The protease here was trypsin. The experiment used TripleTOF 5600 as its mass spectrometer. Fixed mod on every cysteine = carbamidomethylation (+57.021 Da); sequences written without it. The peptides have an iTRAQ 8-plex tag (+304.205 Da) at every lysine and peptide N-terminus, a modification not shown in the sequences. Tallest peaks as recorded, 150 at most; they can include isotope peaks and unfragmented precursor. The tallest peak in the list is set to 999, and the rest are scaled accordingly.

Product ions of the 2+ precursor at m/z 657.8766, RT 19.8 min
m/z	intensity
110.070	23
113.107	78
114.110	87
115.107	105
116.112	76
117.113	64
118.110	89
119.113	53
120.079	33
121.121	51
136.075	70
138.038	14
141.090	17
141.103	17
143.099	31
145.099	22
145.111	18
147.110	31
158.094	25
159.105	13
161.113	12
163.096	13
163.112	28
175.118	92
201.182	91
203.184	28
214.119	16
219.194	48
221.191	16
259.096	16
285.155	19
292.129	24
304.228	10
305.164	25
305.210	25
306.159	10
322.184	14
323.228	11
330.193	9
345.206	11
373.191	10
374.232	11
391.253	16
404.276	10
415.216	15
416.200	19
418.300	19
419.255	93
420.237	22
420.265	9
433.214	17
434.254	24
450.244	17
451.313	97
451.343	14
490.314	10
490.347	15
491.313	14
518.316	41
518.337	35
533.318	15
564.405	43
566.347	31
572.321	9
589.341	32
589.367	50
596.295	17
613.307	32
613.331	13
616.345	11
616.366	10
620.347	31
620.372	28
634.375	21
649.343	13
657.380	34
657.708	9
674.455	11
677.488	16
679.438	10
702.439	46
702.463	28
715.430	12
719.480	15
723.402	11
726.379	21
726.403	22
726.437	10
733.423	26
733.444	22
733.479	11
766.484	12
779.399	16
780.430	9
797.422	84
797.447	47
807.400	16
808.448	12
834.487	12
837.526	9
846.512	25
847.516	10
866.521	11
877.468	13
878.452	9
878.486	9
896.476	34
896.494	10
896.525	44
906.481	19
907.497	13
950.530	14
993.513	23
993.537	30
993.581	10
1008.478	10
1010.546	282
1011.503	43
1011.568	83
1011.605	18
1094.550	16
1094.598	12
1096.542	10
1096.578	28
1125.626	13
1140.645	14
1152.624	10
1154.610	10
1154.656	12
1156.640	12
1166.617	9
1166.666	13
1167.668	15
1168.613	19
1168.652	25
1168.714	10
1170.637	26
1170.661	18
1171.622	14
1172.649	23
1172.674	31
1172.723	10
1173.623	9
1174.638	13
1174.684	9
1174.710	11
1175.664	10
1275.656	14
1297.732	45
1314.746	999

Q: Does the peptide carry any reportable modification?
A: None to report.

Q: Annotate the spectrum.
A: 1314.746 parent; 115.107 reporter ion; 419.255 b1; 175.118 y1; 118.110 reporter ion; 114.110 reporter ion; 797.422 y6; 113.107 reporter ion; 116.112 reporter ion; 136.075 Y immonium; 117.113 reporter ion; 119.113 reporter ion; 121.121 reporter ion; 589.367 b3; 702.439 b4; 518.316 b2; 613.307 y4; 158.094 y1-NH3; 305.164 y2-NH3; 305.210 tag ion; 726.403 y5; 450.244 y3; 433.214 y3-NH3; 391.253 a1; 322.184 y2; 1140.645 b7; 896.494 y7; 993.581 b6; 572.321 b3-NH3

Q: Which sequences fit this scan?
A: NVALYQFR
Reliability: very strong, 99%